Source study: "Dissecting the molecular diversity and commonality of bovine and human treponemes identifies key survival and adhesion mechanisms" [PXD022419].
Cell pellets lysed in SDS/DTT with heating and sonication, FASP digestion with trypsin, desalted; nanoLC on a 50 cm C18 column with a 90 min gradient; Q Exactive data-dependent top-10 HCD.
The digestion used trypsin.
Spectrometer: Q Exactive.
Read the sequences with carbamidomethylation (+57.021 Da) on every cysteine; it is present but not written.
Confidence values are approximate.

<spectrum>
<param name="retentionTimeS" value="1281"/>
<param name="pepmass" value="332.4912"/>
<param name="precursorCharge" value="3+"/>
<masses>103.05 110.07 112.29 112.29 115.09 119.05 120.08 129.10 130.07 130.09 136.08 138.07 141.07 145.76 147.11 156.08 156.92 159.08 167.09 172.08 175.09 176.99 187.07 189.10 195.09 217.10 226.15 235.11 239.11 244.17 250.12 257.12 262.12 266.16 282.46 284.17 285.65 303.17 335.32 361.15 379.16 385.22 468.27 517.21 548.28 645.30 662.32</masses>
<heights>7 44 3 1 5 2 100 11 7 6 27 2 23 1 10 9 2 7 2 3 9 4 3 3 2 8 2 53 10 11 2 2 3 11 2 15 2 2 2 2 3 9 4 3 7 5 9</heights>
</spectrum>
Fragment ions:
  147.11 y1
  284.17 y2
  385.22 y3
  548.28 y4
  662.32 y5
  187.07 b2
  129.10 y1-H2O
  130.09 y1-NH3
  266.16 y2-H2O
  645.30 y5-NH3
  159.08 a2
  239.11 internal-TH
  262.12 internal-FN
  361.15 internal-NYT-H2O
  379.16 internal-NYT
  110.07 imm H
  120.08 imm F
  136.08 imm Y
Peptide: ADFNYTHK - 0.99
Formula: C45H62N12O14
Precursor mass error: +0.9 ppm
Explained intensity: 62%
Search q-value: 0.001
Stretches of unproven order: A1-D2